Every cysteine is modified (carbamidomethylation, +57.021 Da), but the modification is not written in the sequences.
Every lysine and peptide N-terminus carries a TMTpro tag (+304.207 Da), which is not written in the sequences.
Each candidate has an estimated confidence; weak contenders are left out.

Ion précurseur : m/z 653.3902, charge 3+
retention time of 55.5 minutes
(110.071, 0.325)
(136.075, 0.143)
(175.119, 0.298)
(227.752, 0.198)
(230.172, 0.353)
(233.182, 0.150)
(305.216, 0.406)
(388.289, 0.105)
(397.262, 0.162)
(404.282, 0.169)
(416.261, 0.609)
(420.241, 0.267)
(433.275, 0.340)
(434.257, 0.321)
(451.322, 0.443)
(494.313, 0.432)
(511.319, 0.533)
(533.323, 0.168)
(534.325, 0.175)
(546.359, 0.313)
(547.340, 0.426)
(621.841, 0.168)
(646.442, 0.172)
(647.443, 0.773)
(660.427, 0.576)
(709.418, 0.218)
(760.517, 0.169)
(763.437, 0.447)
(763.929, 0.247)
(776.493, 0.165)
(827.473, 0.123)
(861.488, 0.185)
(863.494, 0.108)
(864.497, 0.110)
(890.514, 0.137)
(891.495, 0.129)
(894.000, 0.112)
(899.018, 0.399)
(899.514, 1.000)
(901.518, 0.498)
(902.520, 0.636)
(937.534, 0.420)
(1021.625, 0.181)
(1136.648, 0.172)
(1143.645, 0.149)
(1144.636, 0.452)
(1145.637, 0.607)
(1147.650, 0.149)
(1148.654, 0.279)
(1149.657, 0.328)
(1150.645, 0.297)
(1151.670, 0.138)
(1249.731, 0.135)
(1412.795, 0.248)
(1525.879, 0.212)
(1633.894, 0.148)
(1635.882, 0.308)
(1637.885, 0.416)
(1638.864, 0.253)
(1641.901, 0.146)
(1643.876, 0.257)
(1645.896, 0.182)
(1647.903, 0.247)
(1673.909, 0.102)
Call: QLYLDVESVRK
Confidence in the match: 99%
PTMs: only the fixed ones; Formula: C76[13C]14H150N18[15N]4O25; Calculated monoisotopic mass: 1957.1494 Da; Share of listed intensity explained: 23%; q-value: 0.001; From protein: ELMO domain-containing protein 2 (ELMOD2, Q8IZ81); Location: 107-117; Species: Homo sapiens; Residues whose order the peaks leave open: V6-E7, S8-R10
Assigned peaks:
136.075	Imm-Y
397.262	y4++
433.275	b1+
451.322	y1+
511.319	y6++
546.359	b2+
709.418	b3+
763.437	y10++
776.493	y4-NH3+
937.534	b5+
1021.625	y6+
1136.648	y7+
1147.650	b7-H2O+
1249.731	y8+
1412.795	y9+
1525.879	y10+

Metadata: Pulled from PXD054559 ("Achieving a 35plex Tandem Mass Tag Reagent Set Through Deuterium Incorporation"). Organism(s): Homo sapiens. Proteins were subjected to digestion with trypsin. Spectra were acquired by HCD fragmentation.